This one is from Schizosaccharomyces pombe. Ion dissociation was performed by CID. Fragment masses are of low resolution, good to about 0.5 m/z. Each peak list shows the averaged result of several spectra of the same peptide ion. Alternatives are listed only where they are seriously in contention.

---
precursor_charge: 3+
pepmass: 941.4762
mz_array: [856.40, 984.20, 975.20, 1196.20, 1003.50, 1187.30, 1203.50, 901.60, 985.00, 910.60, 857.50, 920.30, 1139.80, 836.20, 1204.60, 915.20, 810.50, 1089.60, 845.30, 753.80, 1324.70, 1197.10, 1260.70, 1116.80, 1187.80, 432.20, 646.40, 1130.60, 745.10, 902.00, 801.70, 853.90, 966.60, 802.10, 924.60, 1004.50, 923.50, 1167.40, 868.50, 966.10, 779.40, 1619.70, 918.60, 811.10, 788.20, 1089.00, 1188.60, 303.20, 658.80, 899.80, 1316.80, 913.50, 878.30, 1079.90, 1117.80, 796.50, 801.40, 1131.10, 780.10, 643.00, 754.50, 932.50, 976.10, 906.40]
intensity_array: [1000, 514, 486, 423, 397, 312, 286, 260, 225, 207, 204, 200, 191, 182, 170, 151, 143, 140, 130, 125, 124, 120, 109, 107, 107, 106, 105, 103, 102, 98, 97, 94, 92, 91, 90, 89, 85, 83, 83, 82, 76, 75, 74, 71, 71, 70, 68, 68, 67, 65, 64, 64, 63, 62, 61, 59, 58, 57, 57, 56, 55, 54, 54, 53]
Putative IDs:
1. WPGASHIQNEDGTLISLM(ox)PLTIEQR	90%
Modifications: oxidation on M18
Formula: C123H196N34O40S
Calculated monoisotopic mass: 2821.4069 Da
Bond coverage: 10 of 24
Taxon: Schizosaccharomyces pombe
Identified fragments: y2+ = 303.20; y3+ = 432.20; y5+ = 646.40; y11++ = 658.80; b14-H2O++ = 745.10; b14++ = 753.80; b15-H2O++ = 801.40; b15++ = 810.50; b16++ = 853.90; y7+ = 856.40; y7+ isotope = 857.50; b17-H2O++ = 901.60; b17++ = 910.60; b18-H2O++ = 975.20; b18++ = 984.20; y8+ = 1003.50; y8+ isotope = 1004.50; b20-H2O++ = 1079.90; b20++ = 1089.00; y9+ = 1116.80; y9+ isotope = 1117.80; b21-H2O++ = 1130.60; b21++ = 1139.80; b22-H2O++ = 1187.30; b22++ = 1196.20; y10+ = 1203.50; y10+ isotope = 1204.60; b23++ = 1260.70; y11+ = 1316.80; b24++ = 1324.70; b15+ = 1619.70